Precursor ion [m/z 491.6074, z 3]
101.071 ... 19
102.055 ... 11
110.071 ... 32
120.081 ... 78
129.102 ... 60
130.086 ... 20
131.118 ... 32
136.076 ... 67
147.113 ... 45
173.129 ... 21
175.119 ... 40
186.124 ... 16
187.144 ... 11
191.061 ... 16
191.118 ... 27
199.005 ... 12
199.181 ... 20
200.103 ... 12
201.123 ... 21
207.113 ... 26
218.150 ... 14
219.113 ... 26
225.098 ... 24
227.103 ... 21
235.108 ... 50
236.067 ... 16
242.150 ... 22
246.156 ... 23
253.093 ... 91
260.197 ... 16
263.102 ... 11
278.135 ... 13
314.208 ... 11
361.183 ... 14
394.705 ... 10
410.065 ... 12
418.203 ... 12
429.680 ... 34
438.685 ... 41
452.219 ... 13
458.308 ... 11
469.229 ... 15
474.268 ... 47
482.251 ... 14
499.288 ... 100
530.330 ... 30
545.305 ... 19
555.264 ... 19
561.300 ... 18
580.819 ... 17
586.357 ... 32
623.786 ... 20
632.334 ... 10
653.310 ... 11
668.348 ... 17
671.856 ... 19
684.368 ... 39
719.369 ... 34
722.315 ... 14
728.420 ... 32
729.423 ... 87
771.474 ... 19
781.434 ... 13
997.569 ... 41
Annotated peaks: 101.071 Imm-Q, 102.055 Imm-E, 129.102 y1-H2O, 130.086 y1-NH3, 136.076 Imm-Y, 147.113 y1, 201.123 y2-NH3, 218.150 y2, 242.150 b2, 314.208 y3-NH3, 499.288 y10(2+), 580.819 y11(2+), 586.357 y6, 671.856 y13-NH3(2+), 771.474 y8, 997.569 y10
Peptide call: IQAYPEGKPSAIAK (high)
Theoretical neutral mass: 1471.8035 Da
Mass error: -2.1 ppm
Bond coverage: 7 of 13
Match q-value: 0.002
Measured neutral mass: 1471.800 Da
Order not fixed by the main ion series: I1-Q2, P5-E6, G7-K8, P9-I12

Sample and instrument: The proteins were cleaved with trypsin. Instrument: Orbitrap Exploris 480; fragmentation: HCD.